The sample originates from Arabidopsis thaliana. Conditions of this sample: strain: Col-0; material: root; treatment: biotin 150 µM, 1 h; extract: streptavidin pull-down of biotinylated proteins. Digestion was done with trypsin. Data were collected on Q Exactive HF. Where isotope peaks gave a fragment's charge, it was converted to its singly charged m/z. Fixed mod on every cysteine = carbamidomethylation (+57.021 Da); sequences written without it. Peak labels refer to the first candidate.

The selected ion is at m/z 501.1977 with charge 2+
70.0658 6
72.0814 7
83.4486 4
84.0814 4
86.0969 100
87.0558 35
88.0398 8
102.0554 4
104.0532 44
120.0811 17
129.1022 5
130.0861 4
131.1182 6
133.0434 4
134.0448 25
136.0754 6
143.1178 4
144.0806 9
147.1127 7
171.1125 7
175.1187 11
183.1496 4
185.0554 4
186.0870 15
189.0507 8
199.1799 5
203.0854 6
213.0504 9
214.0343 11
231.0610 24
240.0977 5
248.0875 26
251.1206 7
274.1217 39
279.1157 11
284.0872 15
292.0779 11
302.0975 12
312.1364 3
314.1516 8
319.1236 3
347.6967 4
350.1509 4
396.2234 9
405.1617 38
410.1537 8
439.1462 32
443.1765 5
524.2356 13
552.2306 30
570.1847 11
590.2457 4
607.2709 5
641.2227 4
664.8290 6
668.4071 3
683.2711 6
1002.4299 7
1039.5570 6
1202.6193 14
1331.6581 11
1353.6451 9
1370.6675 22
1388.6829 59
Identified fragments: 86.0969: immonium L/I, 104.0532: immonium M, 274.1217: b2, 405.1617: b3, 87.0558: immonium N, 439.1462: internal CMF, 552.2306: b4, 248.0875: y2, 134.0448: y1, 231.0610: y2-NH3, 120.0811: immonium F, 186.0870: internal AN, 524.2356: a4, 302.0975: y3-NH3, 279.1157: internal MF, 570.1847: internal CMFM, 292.0779: internal CM, 88.0398: immonium D, 410.1537: internal MFM, 251.1206: internal MF-CO, 683.2711: b5, 203.0854: internal MA, 350.1509: internal FMA, 133.0434: immonium C(cam), 319.1236: y3
Possible sequences: {"ICMFMAND": "99%"}
PTMs: only the fixed ones
Formula: C41H64N10O13S3
Monoisotopic mass: 1000.3816 Da
Error: -0.8 ppm
Matched intensity: 62%
Bonds covered: 6 of 7
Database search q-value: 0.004
Precursor neutral mass: 1000.381 Da
Specificity: one end was not made by the enzyme
Stretches of unproven order: I1-C2